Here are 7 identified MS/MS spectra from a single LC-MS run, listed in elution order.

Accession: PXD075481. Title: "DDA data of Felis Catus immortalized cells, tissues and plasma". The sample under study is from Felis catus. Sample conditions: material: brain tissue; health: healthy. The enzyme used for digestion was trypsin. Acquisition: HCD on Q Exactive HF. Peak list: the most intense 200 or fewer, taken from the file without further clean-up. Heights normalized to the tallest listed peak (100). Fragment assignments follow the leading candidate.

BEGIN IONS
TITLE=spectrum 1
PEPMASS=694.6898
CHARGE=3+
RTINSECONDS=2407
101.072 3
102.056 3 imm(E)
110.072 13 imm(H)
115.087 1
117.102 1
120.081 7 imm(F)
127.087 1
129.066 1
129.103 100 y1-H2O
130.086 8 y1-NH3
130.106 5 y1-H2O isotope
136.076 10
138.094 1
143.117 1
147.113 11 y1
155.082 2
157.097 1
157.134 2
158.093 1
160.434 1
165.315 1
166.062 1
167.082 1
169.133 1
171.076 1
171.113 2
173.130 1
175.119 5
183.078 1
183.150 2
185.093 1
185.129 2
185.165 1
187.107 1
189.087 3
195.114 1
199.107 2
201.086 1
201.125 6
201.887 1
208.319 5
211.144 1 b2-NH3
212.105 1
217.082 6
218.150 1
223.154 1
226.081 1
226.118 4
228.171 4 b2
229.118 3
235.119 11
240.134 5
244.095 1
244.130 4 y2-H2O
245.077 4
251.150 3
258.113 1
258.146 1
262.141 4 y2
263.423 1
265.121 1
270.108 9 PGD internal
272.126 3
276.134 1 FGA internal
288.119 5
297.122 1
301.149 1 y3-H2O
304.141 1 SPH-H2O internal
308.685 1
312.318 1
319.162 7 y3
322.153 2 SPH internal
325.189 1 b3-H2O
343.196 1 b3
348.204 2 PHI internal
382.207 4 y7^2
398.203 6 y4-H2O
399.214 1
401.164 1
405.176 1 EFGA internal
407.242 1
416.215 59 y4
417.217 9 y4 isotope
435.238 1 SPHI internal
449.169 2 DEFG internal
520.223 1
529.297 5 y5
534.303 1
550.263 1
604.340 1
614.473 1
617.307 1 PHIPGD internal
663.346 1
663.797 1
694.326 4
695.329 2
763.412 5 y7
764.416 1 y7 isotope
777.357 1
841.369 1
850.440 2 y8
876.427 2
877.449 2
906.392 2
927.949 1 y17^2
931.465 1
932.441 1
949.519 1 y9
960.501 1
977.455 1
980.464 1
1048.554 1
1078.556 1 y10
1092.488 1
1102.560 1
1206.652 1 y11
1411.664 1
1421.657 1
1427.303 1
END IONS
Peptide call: VKDEFGAEKEVSPHIPGDK (confidence 0.99)
Modifications: none
Calculated mass: 2081.0429 Da
Mass error: +2.2 ppm
Bonds covered: 12 of 18
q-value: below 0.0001
Species: Felis catus
Neutral mass: 2081.048 Da

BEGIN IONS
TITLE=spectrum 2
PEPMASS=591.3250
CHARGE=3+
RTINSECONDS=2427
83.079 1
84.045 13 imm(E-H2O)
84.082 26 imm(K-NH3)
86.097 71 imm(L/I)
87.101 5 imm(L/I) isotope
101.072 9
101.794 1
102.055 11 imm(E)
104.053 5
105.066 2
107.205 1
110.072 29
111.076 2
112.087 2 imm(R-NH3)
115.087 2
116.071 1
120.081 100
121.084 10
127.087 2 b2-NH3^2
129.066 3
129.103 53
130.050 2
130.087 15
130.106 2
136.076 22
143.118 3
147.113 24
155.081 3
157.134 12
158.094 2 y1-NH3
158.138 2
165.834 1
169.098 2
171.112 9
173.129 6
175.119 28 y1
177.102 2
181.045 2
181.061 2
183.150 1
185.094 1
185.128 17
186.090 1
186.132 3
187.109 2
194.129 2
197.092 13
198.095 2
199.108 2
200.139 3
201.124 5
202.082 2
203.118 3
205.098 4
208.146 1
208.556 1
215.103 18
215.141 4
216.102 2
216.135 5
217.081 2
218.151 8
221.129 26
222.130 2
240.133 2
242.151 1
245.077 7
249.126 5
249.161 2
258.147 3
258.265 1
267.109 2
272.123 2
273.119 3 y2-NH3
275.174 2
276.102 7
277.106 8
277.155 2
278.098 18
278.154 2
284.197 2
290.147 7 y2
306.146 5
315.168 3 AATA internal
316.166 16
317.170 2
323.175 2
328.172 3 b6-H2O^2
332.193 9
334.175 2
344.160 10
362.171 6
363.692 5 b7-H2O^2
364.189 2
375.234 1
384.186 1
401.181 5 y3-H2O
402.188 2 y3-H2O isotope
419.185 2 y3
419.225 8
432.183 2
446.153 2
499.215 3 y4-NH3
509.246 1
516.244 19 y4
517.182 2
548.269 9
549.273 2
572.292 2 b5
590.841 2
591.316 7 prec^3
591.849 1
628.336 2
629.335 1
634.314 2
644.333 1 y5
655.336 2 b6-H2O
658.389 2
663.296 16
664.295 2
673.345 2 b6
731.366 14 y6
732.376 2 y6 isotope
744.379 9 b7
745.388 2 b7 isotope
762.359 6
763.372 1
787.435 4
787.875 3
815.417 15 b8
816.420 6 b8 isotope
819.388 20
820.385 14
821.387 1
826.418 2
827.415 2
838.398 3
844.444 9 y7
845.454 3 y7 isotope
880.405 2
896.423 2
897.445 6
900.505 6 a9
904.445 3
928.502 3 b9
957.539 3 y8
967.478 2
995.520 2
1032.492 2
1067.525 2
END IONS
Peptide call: RLC(+57.02)AATAAILSKPEDR (confidence 0.99)
Modifications: carbamidomethylation on C3
Calculated mass: 1770.9411 Da
Mass error: +6.8 ppm
Bonds covered: 11 of 15
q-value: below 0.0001
Neutral mass: 1770.953 Da

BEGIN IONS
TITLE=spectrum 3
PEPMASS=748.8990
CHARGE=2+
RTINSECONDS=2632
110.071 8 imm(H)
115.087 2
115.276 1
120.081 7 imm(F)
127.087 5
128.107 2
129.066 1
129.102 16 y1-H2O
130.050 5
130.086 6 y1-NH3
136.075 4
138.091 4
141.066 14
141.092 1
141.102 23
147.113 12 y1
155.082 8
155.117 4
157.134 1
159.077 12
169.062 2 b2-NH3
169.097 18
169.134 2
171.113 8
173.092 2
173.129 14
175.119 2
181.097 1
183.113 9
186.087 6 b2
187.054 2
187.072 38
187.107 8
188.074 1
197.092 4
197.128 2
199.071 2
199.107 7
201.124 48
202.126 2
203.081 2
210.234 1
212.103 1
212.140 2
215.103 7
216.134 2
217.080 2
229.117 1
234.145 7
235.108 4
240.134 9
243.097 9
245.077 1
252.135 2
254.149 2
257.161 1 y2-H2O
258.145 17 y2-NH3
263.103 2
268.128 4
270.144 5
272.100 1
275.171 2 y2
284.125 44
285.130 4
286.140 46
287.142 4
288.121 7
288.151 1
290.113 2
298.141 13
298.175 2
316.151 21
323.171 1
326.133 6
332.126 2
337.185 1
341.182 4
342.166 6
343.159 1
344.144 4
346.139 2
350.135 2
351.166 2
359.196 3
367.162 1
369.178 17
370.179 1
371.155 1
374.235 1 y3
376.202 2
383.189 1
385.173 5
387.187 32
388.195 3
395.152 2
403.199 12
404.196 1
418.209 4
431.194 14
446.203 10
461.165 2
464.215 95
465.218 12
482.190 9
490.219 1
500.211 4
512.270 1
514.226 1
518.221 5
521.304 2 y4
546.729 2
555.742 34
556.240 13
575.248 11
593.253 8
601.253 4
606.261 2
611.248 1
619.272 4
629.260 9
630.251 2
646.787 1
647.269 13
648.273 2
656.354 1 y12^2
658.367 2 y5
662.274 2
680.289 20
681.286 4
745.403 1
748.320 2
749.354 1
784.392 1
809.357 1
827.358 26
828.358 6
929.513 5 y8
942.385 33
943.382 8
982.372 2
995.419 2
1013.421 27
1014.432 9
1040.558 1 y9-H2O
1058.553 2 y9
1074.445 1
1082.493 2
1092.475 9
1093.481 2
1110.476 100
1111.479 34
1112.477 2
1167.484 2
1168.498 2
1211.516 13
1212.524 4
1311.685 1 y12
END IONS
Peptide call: GQGPVEGTIHFVQK (confidence 0.90)
Modifications: none
Calculated mass: 1495.7783 Da
Mass error: +3.4 ppm
Bonds covered: 8 of 13
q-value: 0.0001
Species: Felis catus
Neutral mass: 1495.783 Da

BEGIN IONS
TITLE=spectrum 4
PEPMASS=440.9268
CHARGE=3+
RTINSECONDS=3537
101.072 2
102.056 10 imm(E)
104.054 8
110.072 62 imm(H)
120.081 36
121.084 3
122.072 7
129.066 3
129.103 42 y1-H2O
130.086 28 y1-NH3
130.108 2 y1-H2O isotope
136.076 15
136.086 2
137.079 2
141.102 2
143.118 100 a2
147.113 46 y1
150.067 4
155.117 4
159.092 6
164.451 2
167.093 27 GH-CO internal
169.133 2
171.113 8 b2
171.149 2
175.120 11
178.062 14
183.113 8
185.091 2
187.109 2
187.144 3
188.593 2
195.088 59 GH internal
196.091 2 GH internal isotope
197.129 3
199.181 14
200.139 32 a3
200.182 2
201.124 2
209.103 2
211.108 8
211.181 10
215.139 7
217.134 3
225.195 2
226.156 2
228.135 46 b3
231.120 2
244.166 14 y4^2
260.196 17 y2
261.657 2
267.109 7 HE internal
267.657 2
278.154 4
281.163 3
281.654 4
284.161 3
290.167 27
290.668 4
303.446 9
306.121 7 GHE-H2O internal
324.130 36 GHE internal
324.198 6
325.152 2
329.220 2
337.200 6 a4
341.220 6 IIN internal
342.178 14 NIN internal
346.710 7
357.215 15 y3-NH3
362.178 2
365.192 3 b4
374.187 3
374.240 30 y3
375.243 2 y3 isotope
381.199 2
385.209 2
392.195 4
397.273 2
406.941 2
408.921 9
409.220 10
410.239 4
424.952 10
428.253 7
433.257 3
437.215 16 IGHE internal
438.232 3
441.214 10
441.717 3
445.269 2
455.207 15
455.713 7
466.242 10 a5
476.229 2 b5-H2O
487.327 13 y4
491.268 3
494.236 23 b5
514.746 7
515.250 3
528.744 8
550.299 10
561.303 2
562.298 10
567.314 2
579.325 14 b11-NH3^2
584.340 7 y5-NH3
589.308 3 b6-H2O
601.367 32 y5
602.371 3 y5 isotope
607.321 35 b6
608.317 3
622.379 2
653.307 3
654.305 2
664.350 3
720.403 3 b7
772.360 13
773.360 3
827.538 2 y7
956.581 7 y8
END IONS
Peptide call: GIGHEIININLK (confidence 0.99)
Modifications: none
Calculated mass: 1319.7561 Da
Mass error: +1.8 ppm
Bonds covered: 10 of 11
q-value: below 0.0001
Species: Felis catus
Neutral mass: 1319.759 Da

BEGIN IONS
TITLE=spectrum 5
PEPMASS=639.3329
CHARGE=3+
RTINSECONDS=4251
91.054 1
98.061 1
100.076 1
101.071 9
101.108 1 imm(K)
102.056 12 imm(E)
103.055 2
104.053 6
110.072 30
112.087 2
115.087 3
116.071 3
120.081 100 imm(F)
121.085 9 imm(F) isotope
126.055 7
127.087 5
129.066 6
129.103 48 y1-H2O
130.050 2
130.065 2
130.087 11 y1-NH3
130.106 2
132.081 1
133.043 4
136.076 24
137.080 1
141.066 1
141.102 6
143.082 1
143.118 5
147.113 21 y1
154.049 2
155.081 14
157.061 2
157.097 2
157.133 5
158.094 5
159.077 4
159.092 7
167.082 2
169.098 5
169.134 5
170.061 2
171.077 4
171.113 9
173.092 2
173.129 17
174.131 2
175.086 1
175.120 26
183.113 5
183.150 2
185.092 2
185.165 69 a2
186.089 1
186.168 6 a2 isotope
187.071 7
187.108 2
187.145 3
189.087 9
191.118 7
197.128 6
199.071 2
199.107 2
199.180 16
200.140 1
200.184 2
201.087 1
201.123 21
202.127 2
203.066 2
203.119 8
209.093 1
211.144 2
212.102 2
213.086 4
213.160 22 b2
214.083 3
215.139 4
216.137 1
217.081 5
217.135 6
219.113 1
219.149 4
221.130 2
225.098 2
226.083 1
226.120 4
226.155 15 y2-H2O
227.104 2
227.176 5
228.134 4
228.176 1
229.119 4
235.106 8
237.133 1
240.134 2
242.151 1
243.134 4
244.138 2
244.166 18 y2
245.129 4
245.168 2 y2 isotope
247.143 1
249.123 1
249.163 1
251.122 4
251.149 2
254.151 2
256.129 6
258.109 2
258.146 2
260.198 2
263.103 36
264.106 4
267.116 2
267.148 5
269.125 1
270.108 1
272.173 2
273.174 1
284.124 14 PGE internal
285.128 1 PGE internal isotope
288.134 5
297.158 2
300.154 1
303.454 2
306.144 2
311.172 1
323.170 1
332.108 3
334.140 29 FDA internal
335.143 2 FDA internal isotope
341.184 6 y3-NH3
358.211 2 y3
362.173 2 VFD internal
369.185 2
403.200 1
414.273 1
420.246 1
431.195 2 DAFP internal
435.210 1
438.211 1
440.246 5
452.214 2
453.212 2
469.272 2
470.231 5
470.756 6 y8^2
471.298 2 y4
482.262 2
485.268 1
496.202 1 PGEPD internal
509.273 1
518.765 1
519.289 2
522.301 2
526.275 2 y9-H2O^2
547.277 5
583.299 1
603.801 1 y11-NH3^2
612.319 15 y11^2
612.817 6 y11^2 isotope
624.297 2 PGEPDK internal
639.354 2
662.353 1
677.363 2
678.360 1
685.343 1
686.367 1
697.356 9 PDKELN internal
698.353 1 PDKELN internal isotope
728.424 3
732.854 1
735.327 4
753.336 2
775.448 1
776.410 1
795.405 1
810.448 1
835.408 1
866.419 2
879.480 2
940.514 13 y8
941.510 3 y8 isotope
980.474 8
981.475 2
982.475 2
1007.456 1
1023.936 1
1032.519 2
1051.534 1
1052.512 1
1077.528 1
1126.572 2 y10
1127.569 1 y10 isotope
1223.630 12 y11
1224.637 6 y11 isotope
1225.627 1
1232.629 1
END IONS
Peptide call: IVFDAFPGEPDKELNPK (confidence 0.99)
Modifications: none
Calculated mass: 1914.9727 Da
Mass error: +2.2 ppm
Bonds covered: 8 of 16
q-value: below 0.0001
Species: Felis catus
Neutral mass: 1914.977 Da

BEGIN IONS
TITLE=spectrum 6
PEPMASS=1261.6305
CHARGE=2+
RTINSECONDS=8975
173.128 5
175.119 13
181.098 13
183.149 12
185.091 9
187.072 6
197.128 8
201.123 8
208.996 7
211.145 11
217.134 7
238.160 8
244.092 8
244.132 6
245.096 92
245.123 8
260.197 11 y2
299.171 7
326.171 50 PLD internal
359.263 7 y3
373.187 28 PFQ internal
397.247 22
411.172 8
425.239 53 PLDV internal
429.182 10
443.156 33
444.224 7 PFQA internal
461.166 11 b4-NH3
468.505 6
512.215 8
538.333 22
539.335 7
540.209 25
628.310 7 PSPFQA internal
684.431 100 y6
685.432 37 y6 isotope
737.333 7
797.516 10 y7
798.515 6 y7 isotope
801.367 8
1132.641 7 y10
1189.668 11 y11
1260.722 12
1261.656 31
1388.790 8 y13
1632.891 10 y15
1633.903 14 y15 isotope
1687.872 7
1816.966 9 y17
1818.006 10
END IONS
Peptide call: QFDSPMPSPFQAGSFTLPLDVIK (confidence 0.90)
Modifications: none
Calculated mass: 2521.2563 Da
Mass error: -3.9 ppm
Bonds covered: 9 of 22
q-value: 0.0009
Species: Felis catus
Neutral mass: 2521.246 Da

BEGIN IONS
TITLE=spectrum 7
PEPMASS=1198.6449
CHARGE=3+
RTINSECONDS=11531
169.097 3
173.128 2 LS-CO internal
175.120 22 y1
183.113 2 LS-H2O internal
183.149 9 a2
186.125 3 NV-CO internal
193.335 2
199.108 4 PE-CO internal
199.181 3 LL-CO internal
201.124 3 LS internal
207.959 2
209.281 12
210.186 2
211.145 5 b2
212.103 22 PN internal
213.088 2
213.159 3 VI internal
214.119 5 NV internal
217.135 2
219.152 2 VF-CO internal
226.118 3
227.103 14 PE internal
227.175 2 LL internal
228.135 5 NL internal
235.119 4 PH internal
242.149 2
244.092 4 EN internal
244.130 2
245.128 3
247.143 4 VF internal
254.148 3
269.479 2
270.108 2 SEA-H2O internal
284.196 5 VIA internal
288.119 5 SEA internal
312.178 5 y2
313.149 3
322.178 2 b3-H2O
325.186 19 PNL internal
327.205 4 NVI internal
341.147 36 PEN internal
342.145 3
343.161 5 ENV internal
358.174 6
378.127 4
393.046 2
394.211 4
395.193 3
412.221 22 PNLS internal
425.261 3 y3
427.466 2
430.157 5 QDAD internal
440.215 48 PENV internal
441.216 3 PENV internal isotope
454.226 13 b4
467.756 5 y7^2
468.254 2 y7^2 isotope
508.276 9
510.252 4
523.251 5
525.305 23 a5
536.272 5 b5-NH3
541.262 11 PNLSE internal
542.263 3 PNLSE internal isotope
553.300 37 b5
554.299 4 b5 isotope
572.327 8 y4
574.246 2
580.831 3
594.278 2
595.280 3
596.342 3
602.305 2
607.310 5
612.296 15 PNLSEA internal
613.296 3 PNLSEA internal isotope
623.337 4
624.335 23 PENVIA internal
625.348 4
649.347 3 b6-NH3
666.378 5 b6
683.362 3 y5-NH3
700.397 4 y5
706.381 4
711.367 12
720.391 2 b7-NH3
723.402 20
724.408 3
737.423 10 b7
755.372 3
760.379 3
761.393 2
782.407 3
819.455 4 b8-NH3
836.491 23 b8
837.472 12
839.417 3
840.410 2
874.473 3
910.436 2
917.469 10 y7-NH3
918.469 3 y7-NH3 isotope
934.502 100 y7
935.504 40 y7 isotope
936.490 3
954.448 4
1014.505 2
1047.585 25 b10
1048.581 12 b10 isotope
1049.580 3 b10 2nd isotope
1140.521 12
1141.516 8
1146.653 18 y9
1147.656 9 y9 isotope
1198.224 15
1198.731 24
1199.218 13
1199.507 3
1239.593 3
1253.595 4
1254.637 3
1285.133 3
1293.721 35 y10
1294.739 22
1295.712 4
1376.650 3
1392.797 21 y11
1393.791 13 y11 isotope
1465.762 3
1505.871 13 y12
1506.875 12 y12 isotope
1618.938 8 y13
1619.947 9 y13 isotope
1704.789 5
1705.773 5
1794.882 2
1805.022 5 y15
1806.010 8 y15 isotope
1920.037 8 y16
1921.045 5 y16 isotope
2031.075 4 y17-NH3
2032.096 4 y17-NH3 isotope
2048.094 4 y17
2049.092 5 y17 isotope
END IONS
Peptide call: LPENVIAVPNLSEAVQDADLLVFVIPHQFIHR (confidence 0.99)
Modifications: none
Calculated mass: 3592.9406 Da
Mass error: -7.7 ppm
Bonds covered: 21 of 31
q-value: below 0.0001
Species: Felis catus
Neutral mass: 3592.913 Da